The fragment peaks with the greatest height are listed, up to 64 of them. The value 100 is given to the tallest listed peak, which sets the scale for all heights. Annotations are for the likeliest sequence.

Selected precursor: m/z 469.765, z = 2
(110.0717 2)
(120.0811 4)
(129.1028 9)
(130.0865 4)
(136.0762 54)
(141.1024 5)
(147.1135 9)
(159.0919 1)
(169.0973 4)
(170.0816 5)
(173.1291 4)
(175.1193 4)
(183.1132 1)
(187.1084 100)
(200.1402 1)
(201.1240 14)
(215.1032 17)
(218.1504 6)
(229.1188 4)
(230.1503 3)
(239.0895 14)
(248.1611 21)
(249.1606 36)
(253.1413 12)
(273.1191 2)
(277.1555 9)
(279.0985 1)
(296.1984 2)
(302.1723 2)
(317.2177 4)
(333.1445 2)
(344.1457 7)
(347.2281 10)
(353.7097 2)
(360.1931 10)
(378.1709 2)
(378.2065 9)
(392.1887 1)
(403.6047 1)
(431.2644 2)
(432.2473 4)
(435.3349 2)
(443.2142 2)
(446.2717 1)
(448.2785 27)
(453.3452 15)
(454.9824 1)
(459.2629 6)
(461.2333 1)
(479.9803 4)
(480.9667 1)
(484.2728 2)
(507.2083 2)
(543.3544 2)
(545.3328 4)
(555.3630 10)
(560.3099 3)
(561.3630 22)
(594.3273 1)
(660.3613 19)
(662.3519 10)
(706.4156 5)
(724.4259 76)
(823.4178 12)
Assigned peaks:
mz,ion
147.1135,y1
248.1611,y2
347.2281,y3
448.2785,y4
561.3630,y5
724.4259,y6
215.1032,b2
378.1709,b3
129.1028,y1-H2O
130.0865,y1-NH3
230.1503,y2-H2O
543.3544,y5-H2O
706.4156,y6-H2O
353.7097,y6-H2O(2+)
187.1084,a2
173.1291,int TV-CO
183.1132,int TV-H2O
201.1240,int TV
249.1606,int YL-CO
277.1555,int YL
302.1723,int TVT
360.1931,int YLT-H2O
378.2065,int YLT
136.0762,Y immonium
Sequence: N[Deamidated]VYLTVTK - 0.99
Mods: deamidation on N1
Theoretical neutral mass: 937.5120 Da
Explained intensity: 71%
Protein's organism: Homo sapiens
Neutral mass: 937.515 Da

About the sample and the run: Origin (species): Homo sapiens. Digestion was done with trypsin. Fragmentation | HCD.